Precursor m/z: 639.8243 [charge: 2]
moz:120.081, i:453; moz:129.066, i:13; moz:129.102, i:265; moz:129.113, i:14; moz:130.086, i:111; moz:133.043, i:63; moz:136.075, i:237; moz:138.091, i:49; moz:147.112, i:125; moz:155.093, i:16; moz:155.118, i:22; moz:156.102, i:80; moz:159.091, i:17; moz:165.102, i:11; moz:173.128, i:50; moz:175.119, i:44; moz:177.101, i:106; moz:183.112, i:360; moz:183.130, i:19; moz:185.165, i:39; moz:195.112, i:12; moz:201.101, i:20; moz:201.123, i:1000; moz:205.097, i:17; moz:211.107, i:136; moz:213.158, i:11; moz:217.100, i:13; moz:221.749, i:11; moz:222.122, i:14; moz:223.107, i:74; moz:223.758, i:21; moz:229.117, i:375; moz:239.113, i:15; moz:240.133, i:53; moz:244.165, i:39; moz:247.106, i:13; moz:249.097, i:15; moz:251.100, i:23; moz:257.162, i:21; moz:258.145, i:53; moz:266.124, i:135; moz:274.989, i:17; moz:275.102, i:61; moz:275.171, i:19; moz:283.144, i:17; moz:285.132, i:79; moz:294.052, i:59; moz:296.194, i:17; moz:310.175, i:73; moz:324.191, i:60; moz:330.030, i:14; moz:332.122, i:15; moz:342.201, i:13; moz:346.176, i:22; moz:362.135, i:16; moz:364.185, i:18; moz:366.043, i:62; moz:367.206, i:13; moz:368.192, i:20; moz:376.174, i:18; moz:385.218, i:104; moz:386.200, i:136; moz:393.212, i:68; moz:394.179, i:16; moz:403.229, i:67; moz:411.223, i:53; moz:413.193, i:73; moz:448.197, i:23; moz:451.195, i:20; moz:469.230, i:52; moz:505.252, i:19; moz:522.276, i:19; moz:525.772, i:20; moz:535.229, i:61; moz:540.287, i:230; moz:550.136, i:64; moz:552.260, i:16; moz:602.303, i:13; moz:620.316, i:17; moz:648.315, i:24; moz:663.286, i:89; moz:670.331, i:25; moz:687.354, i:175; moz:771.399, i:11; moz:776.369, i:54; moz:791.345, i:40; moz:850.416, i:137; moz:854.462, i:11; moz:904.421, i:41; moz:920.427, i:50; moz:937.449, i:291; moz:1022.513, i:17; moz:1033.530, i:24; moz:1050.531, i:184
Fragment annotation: 147.112 -> y1 +K, 275.171 -> y2 +Q, 403.229 -> y3 +Q, 540.287 -> y4 +H, 687.354 -> y5 +F, 850.416 -> y6 +Y, 937.449 -> y7 +S, 469.230 -> y7^2, 1050.531 -> y8 +L, 525.772 -> y8^2, 229.117 -> b2 +EV, 342.201 -> b3 +L, 129.102 -> y1-18, 130.086 -> y1-17, 257.162 -> y2-18, 258.145 -> y2-17, 385.218 -> y3-18, 386.200 -> y3-17, 522.276 -> y4-18, 670.331 -> y5-17, 920.427 -> y7-17, 211.107 -> b2-18, 324.191 -> b3-18, 411.223 -> b4-18, 201.123 -> a2, 185.165 -> internal VL-28, 213.158 -> internal VL, 223.107 -> internal SY-28, 251.100 -> internal SY, 266.124 -> internal HQ, 285.132 -> internal FH, 346.176 -> internal LSY-18, 364.185 -> internal LSY, 394.179 -> internal HQQ, 413.193 -> internal FHQ, 448.197 -> internal YFH, 535.229 -> internal SYFH, 120.081 -> F immonium, 136.075 -> Y immonium
Top hit: EVLSYFHQQK
Confidence: very high
Also possible: none close
Mods: none
Monoisotopic mass: 1277.6404 Da
Mass error: -5.0 ppm
Cleavages seen: 8 of 9
From protein: Condensin-2 complex subunit G2 (Ncapg2, Q6DFV1)
Precursor neutral mass: 1277.634 Da

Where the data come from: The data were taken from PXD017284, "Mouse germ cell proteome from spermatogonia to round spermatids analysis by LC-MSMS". Source organism: Mus musculus. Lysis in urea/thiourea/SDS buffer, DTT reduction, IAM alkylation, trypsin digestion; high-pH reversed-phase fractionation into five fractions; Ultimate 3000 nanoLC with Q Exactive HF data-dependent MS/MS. Conditions of this sample: material: male germ cells; fraction: fraction 3. Cleaved with trypsin. Instrument: Q Exactive HF, HCD.